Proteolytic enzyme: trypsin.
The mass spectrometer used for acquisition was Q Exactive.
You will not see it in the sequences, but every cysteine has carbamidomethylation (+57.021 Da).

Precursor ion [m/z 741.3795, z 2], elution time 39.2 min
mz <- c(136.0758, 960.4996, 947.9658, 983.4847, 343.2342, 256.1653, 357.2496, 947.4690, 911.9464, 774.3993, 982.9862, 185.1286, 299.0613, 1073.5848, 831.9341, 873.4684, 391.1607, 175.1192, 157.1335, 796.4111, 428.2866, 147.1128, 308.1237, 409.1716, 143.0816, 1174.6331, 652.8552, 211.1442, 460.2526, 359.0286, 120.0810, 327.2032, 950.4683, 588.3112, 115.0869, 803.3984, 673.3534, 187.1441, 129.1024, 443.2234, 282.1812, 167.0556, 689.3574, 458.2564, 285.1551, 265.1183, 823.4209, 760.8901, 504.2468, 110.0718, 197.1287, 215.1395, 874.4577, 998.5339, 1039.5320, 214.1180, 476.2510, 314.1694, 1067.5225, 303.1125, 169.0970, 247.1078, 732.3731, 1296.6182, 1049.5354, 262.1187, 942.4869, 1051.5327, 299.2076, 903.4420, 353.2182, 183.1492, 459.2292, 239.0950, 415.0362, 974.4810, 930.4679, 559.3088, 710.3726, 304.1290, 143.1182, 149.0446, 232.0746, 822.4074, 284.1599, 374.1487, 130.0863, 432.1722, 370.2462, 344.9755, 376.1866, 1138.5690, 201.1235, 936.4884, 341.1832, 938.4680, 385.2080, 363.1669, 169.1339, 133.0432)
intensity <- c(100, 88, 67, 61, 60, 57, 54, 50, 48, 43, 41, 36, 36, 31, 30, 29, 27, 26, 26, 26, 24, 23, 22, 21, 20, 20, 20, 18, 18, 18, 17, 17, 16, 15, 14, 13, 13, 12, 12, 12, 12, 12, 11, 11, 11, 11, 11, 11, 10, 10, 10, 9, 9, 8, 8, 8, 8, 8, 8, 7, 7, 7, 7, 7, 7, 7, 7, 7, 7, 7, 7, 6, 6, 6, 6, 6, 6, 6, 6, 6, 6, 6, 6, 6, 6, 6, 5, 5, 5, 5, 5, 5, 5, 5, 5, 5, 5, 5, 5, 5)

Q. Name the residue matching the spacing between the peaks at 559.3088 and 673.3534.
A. Here the gap is 114.0446, a match for asparagine (N) with its residue mass of 114.0429.

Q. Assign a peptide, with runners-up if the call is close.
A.
1. SGYTLSVTNTDPVK | 0.99

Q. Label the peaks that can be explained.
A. 136.0758 = immonium Y; 960.4996 = y(9); 343.2342 = y(3); 774.3993 = y(7); 1073.5848 = y(10); 873.4684 = y(8); 391.1607 = b(4)-H2O; 147.1128 = y(1); 308.1237 = b(3); 409.1716 = b(4); 1174.6331 = y(11); 673.3534 = y(6); 129.1024 = y(1)-H2O; 458.2564 = y(4); 504.2468 = b(5)-H2O; 732.3731 = prec-H2O^2; 942.4869 = y(9)-H2O; 559.3088 = y(5); 130.0863 = y(1)-NH3; 432.1722 = internal-TNTD
Likely interfering peptide: AALAACAATDRVVFNTGAPSTR, charge 3, m/z 740.71; its peaks: 143.0816 = b(2); 175.1192 = y(1); 256.1653 = b(3); 327.2032 = b(4); 460.2526 = y(4); 588.3112 = y(6); 689.3574 = y(7); 803.3984 = y(8); 950.4683 = y(9); 1049.5354 = y(10)